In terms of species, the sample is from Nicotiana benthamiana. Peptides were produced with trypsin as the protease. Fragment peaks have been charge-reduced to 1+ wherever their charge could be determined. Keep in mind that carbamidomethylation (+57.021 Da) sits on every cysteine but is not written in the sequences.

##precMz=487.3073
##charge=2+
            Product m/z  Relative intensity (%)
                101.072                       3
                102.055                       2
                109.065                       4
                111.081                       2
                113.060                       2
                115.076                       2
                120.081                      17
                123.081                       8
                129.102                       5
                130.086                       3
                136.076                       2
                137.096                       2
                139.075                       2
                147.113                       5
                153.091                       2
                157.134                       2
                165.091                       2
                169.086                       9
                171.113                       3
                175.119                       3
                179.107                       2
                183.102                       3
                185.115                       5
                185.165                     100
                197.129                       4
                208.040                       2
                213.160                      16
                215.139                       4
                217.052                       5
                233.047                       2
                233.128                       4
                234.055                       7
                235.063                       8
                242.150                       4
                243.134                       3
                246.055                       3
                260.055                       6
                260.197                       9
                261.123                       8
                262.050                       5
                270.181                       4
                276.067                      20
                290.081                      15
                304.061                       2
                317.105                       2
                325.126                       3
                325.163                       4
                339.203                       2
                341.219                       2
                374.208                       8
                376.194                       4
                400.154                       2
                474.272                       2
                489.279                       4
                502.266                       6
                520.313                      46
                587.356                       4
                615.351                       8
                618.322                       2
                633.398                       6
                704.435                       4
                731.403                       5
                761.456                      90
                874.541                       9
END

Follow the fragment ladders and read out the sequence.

For precursor m/z 487.3073 and charge 2+: neutral mass 972.600 Da.

Series: y; read from: C-terminus; start: water plus a proton (19.018):
y1 147.113: +128.095 = K
y2 260.197: +113.084 = L/I
y4 520.313: +260.116 = tentatively L/I + M(+15.99), or P + Y, order unknown
y5 633.398: +113.085 = L/I
y6 704.435: +71.037 = A
y7 761.456: +57.021 = G
y8 874.541: +113.085 = L/I
Last y ion to whole peptide (MH+): 99.07 = V

With a proton (1.007) as the starting point, the b ladder from the N-terminus reads:
b2 213.160: +212.153 = tentatively L/I + V, order unknown
b3 270.181: +57.021 = G
b4 341.219: +71.038 = A

Result: VLGAL<260.116>LK, incomplete where a mass is shown. Leu and Ile weigh the same, so both are written L.

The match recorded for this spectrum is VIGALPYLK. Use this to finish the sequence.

PY weighs 260.116, for the gap of 260.116.
Calculated mass 972.601 Da; observed 972.600 Da.

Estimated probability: 99%
Annotated peaks:
- 147.11: y1
- 260.20: y2
- 520.31: y4
- 633.40: y5
- 704.44: y6
- 761.46: y7
- 874.54: y8
- 213.16: b2
- 270.18: b3
- 341.22: b4
- 129.10: y1-H2O
- 130.09: y1-NH3
- 185.17: a2
- 171.11: int(IG)
- 233.13: int(PY-CO)
- 242.15: int(IGA)
- 261.12: int(PY)
- 339.20: int(GALP)
- 374.21: int(LPY)
- 136.08: imm(Y)